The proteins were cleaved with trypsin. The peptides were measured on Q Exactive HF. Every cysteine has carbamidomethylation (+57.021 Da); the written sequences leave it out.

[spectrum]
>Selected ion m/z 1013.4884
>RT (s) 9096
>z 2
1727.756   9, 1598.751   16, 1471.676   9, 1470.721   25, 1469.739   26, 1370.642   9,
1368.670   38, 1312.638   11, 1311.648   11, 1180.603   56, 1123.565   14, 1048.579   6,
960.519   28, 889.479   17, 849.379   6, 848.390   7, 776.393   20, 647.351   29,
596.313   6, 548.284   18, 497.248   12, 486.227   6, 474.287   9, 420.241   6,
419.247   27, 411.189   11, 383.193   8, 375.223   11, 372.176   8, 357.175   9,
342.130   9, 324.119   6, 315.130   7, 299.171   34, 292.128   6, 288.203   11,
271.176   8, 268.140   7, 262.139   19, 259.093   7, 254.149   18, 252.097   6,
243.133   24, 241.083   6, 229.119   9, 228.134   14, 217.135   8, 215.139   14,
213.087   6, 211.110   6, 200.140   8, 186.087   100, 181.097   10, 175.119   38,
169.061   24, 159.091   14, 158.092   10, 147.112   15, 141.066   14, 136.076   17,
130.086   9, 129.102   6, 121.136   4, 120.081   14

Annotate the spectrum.
b2 = 186.087, y10 = 1180.603, y12 = 1368.670, y1 = 175.119, b3 = 299.171, y5 = 647.351, y8 = 960.519, y3 = 419.247, y13 = 1469.739, int(LE) = 243.133, b2-NH3 = 169.061, y6 = 776.393, y4 = 548.284, Imm-Y = 136.076, y7 = 889.479, y14 = 1598.751, y9 = 1123.565, int(NL) = 228.134, int(LE-CO) = 215.139, y2 = 288.203, b4-NH3 = 411.189, y11 = 1311.648, a2 = 158.092, int(NLE) = 357.175, int(EV) = 229.119, int(NL-CO) = 200.140, a3 = 271.176, int(LEE) = 372.176, int(EE) = 259.093, int(EV-H2O) = 211.110, int(EE-H2O) = 241.083, int(GYA) = 292.128

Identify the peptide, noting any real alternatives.
  ANLEETGMGYALEVEMIR 99%

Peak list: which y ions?
y1, y2, y3, y4, y5, y6, y7, y8, y9, y10, y11, y12, y13 and y14.